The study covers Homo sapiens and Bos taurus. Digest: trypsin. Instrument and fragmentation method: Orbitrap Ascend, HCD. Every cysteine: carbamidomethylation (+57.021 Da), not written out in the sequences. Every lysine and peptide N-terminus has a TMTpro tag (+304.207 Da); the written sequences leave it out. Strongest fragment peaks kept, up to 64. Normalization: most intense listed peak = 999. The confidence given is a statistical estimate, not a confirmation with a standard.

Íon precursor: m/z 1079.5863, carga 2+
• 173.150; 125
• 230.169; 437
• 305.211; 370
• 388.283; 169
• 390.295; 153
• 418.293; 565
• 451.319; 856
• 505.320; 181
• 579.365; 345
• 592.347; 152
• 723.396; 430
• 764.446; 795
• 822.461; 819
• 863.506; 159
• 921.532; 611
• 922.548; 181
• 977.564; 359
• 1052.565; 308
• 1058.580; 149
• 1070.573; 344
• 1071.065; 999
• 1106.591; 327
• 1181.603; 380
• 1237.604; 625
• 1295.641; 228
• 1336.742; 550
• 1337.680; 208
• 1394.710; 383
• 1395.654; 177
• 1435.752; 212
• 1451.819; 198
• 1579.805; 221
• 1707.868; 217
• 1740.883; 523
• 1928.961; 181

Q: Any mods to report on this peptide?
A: No, there is none to report.

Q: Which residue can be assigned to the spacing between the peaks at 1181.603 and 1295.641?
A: Between the peaks lies a gap of 114.038, matching asparagine (N), for which the residue mass is 114.043.

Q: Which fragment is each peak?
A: 451.319 y1 +K | 579.365 y2 +Q | 764.446 y4 +GQ | 863.506 y5 +V | 977.564 y6 +N | 1106.591 y7 +E | 1336.742 y9 +VM | 1435.752 y10 +V | 1740.883 y13 +SSM | 418.293 b1 +I | 505.320 b2 +S | 592.347 b3 +S | 723.396 b4 +M | 822.461 b5 +V | 921.532 b6 +V | 1052.565 b7 +M | 1181.603 b8 +E | 1295.641 b9 +N | 1394.710 b10 +V | 1579.805 b12 +GQ | 1707.868 b13 +Q | 390.295 a1 | 1070.573 precursor-H2O^2 | 1071.065 precursor-NH3^2 | 305.211 cleaved tag

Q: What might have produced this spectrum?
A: ISSMVVMENVGQQK (prob. 0.99)

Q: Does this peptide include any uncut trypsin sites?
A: None present.